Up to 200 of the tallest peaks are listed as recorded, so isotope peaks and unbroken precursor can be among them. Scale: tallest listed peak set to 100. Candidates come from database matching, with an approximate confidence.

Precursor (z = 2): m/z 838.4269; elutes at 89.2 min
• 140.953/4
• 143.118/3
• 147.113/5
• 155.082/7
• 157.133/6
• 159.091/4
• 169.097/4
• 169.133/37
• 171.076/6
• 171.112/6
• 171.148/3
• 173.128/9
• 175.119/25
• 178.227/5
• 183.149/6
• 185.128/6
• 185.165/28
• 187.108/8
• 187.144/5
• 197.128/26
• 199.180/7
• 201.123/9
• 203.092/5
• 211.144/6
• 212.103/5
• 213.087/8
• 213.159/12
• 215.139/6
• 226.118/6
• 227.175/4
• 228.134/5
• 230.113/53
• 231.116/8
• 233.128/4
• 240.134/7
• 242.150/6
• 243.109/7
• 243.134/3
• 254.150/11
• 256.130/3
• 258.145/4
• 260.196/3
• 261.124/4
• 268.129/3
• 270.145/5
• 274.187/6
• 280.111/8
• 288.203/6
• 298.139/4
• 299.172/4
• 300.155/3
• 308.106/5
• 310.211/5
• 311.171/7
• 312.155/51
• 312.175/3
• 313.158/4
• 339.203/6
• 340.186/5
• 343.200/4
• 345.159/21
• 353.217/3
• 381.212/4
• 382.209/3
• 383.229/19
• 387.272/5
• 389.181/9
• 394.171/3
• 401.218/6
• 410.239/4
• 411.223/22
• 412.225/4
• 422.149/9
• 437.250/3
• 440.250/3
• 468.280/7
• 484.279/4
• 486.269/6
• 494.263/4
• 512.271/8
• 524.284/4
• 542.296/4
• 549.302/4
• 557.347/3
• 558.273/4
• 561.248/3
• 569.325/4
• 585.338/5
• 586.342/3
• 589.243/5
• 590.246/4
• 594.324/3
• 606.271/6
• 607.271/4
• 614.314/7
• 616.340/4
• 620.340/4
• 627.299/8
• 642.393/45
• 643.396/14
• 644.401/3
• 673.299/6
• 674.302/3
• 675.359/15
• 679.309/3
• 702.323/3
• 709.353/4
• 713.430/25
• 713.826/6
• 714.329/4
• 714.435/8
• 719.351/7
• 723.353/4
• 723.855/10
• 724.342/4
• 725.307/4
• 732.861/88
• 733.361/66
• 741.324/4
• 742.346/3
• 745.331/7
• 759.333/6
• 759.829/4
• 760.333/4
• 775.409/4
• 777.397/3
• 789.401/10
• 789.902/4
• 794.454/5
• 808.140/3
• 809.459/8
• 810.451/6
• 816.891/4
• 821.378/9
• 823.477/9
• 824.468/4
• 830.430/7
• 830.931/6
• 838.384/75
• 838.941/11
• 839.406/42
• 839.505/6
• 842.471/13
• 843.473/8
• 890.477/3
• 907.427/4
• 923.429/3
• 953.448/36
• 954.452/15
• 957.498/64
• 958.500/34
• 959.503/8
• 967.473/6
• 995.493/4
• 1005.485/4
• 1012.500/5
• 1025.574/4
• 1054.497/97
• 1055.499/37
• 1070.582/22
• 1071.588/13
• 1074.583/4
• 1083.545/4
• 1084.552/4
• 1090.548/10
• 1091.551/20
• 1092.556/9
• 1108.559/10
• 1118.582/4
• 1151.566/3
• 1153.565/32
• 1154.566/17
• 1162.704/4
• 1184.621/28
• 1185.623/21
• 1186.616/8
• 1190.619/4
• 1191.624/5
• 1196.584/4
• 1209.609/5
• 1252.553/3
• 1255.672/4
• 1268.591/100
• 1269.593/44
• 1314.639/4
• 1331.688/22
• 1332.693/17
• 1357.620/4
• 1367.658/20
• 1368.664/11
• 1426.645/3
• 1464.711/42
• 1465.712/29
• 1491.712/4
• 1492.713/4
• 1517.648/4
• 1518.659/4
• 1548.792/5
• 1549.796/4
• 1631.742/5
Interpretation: ALC[Carbamidomethyl]FNIDEAPGTVLR - firm, 99%
Mods: carbamidomethylation on C3
Calculated monoisotopic mass: 1674.8399 Da
Precursor mass error: -0.4 ppm
Bond coverage: 11 of 14
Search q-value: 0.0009
Observed mass: 1674.839 Da
Interpreted peaks:
  157.133 a2
  175.119 y1
  185.128 b2
  226.118 int APG
  240.134 int GTV-H2O
  256.130 int PGT
  258.145 int GTV
  288.203 y2
  298.139 int EAP
  345.159 b3
  387.272 y3
  422.149 int C[Carbamidomethyl]FN
  468.280 int PGTVL
  589.243 b5-NH3
  606.271 b5
  607.271 b5 M+1
  642.393 y6
  643.396 y6 M+1
  644.401 y6 M+2
  702.323 b6-NH3
  713.430 y7
  714.435 y7 M+1
  719.351 b6
  824.468 y8-H2O
  842.471 y8
  843.473 y8 M+1
  957.498 y9
  958.500 y9 M+1
  959.503 y9 M+2
  1070.582 y10
  1071.588 y10 M+1
  1184.621 y11
  1185.623 y11 M+1
  1331.688 y12
  1332.693 y12 M+1
  1491.712 y13
  1492.713 y13 M+1

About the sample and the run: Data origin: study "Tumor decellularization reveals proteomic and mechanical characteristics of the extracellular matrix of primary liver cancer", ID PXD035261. The analysed material came from Homo sapiens. The peptides result from digestion with trypsin. Instrument: Orbitrap Fusion Lumos (fragmentation by HCD).